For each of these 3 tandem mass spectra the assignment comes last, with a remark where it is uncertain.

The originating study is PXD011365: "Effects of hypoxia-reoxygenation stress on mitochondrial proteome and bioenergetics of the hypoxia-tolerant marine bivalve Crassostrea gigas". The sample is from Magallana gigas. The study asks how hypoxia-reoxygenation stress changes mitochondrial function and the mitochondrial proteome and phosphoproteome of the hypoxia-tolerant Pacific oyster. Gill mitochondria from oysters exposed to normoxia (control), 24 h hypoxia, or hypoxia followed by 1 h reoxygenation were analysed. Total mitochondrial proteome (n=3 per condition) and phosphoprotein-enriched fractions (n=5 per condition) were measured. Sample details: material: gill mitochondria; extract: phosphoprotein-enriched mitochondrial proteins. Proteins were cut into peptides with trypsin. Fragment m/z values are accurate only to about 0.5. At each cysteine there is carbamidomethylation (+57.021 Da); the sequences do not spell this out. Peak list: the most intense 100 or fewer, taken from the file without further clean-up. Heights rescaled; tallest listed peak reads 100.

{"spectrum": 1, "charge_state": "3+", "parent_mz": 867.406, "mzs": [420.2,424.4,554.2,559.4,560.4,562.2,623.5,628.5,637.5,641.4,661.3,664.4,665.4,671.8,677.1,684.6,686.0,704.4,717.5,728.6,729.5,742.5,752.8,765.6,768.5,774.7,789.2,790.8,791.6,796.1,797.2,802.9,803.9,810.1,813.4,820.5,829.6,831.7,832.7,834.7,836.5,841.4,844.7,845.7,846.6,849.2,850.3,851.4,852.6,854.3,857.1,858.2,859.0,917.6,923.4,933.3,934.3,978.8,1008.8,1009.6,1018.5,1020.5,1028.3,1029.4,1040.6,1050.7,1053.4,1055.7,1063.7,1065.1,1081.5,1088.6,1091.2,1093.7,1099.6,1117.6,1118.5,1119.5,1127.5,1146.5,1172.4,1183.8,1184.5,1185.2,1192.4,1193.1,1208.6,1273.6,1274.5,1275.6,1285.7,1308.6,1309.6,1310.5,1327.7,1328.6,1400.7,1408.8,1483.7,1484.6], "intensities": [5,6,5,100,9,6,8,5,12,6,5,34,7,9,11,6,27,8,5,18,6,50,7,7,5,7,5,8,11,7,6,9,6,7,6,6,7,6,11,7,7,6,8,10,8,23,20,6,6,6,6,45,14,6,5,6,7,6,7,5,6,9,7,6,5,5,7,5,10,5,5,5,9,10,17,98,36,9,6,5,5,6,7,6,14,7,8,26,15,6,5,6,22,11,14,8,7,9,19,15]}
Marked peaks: 420.2: y3; 559.4: y10²⁺; 637.5: b10²⁺; 664.4: y12²⁺; 677.1: b11-H2O²⁺; 686.0: b11²⁺; 742.5: b12²⁺; 1020.5: y9; 1053.4: b8; 1055.7: b18²⁺; 1091.2: b19²⁺; 1099.6: y10-H2O; 1117.6: y10; 1118.5: y10 iso1; 1273.6: b10; 1274.5: b10 iso1; 1327.7: y12; 1328.6: y12 iso1; 1483.7: b12; 1484.6: b12 iso1
Leading candidate: KDLMCEFEGYPIPSSQQVAWSK (probable, 90%)

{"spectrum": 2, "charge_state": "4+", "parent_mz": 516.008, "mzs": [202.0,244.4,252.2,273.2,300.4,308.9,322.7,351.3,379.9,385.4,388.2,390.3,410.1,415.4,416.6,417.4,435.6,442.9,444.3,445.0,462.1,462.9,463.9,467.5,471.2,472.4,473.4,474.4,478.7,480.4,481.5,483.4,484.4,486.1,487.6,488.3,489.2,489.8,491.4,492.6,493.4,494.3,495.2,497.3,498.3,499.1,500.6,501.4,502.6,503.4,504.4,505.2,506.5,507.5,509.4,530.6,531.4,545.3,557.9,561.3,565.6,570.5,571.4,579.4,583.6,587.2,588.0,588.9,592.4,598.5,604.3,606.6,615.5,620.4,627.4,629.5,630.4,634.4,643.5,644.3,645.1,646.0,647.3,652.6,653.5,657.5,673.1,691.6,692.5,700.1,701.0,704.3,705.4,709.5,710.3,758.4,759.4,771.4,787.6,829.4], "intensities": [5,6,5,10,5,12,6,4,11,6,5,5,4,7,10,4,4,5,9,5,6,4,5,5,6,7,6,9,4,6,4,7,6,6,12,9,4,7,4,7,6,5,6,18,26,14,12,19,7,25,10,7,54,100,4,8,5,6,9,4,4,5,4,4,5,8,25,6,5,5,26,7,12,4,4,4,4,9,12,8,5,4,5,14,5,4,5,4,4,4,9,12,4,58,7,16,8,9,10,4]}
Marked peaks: 252.2: b2; 273.2: b5²⁺; 379.9: b7²⁺; 390.3: y4; 444.3: b8²⁺; 474.4: y9²⁺; 501.4: b9²⁺ or y5-H2O; 506.5: y14³⁺; 545.3: b5; 557.9: b10²⁺; 588.0: y11²⁺; 604.3: y17³⁺; 615.5: b11²⁺; 652.6: y12²⁺; 704.3: y7; 705.4: y7 iso1; 709.5: y13²⁺; 758.4: b7; 759.4: b7 iso1; 787.6: y15²⁺
Leading candidate: NHVHGVNENLDKGQESGVK (secure, 99%)

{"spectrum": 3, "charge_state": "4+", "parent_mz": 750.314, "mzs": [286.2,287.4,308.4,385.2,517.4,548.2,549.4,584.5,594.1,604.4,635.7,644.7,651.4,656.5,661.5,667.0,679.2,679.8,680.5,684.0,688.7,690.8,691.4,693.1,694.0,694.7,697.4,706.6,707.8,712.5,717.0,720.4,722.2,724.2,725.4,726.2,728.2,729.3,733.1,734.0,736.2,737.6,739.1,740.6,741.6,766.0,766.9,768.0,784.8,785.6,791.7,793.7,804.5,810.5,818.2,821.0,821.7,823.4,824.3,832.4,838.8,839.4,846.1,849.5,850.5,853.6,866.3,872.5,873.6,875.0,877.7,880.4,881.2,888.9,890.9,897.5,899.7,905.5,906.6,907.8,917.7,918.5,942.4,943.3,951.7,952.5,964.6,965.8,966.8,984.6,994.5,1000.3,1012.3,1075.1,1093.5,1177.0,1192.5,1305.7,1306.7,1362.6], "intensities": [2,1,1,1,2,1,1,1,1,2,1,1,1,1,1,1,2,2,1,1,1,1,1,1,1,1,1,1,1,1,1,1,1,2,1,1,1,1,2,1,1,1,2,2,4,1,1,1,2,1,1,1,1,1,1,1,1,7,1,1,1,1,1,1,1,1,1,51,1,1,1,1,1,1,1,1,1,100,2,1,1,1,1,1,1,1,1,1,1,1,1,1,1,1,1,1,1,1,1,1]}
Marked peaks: 286.2: b3; 784.8: y21³⁺; 823.4: y22³⁺; 872.5: y23³⁺; 905.5: y24³⁺
Leading candidate: DGIVFDGLTDAYDHCHMGNCAENTASK (uncertain, 60%); or something else (uncertain, 40%)